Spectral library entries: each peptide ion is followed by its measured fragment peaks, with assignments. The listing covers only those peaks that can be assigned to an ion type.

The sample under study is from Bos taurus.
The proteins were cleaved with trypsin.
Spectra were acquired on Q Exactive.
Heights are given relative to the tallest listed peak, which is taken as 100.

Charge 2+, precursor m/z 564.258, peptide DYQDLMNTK
101.072 17 <imm(Q)>
129.103 12 <y1-H2O>
136.076 31 <imm(Y)>
147.114 6 <y1>
244.094 7 <internal-QD>
248.162 9 <y2>
251.104 100 <a2>
261.088 3 <b2-H2O>
279.099 12 <b2>
292.130 4 <internal-YQ>
345.178 4 <y3-NH3>
362.205 16 <y3>
407.158 4 <b3>
416.207 10 <y7-H2O^2>
493.246 17 <y4>
522.185 4 <b4>
606.331 13 <y5>
721.358 39 <y6>
831.405 5 <y7-H2O>
832.390 23 <y7-NH3>
849.417 27 <y7>
Est. probability: 99%

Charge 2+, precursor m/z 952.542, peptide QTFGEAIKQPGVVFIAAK
120.082 24 <imm(F)>
129.103 44 <y1-H2O>
147.114 24 <y1>
218.151 38 <y2>
230.115 16 <b2>
258.110 13 <internal-GEA>
289.188 54 <y3>
334.141 12 <internal-FGE>
402.273 22 <y4>
417.180 11 <b4-NH3>
546.222 14 <b5-NH3>
549.341 30 <y5>
563.249 18 <b5>
613.375 12 <internal-PGVVFI>
616.274 15 <b6-H2O>
617.258 23 <b6-NH3>
634.285 21 <b6>
729.360 13 <b7-H2O>
730.343 14 <b7-NH3>
747.370 15 <b7>
751.906 12 <b14^2>
752.408 13 <b14^2 iso1>
901.554 88 <y9>
943.531 36 <precursor-H2O^2>
944.029 100 <precursor-NH3^2>
986.500 21 <b9-NH3>
1003.522 24 <b9>
1012.589 18 <y10-NH3>
1029.614 27 <y10>
1157.708 52 <y11>
1270.796 21 <y12>
1341.830 27 <y13>
Est. probability: 99%

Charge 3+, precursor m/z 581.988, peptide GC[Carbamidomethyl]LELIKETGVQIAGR
101.072 32 <imm(Q)>
102.056 8 <imm(E)>
175.120 13 <y1>
190.065 26 <a2>
215.140 16 <internal-LE-CO>
218.060 100 <b2>
232.142 23 <y2>
242.187 11 <internal-IK>
243.135 50 <internal-LE>
303.179 67 <y3>
313.188 7 <internal-QIA>
331.145 22 <b3>
356.220 32 <internal-LEL>
416.263 61 <y4>
460.188 12 <b4>
527.296 14 <y5-NH3>
529.804 40 <y10^2>
544.323 83 <y5>
573.272 14 <b5>
586.346 16 <y11^2>
642.888 15 <y12^2>
643.390 22 <y6>
686.357 10 <b6>
698.404 13 <y13-H2O^2>
698.905 14 <y13-H2O^2 iso1>
700.413 43 <y7>
707.409 30 <y13^2>
763.951 44 <y14^2>
801.461 49 <y8>
930.504 61 <y9>
1058.600 38 <y10>
1101.566 13 <b10>
1171.684 9 <y11>
Est. probability: 99%

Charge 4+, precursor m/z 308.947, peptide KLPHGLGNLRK
110.072 100 <imm(H)>
129.103 37 <y1-H2O>
130.087 19 <y1-NH3>
147.113 17 <y1>
216.143 63 <b6^3>
225.161 15 <b2-NH3>
230.140 22 <b4-NH3^2>
258.651 13 <b5-NH3^2>
294.186 16 <y5^2>
298.848 30 <y8^3>
303.215 18 <y2>
304.690 31 <precursor-NH3^4>
304.940 22 <precursor-NH3^4 iso1>
331.199 46 <y9^3>
368.894 13 <y10^3>
379.239 34 <y7^2>
416.300 24 <y3>
447.769 64 <y8^2>
459.269 20 <b4-NH3>
496.295 21 <y9^2>
570.338 18 <y5-NH3>
587.365 61 <y5>
629.376 11 <b6-NH3>
757.470 28 <y7>
Est. probability: 99%

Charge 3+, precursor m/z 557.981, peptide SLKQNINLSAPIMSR
101.072 12 <imm(Q)>
173.129 99 <a2>
175.120 42 <y1>
201.124 48 <b2>
302.169 16 <y5^2>
393.193 22 <y3>
506.278 11 <y4>
571.323 15 <b5>
575.321 14 <b11-NH3^2>
603.331 100 <y5>
674.363 28 <y6>
684.406 13 <b6>
761.400 59 <y7>
798.450 19 <b7>
Est. probability: 99%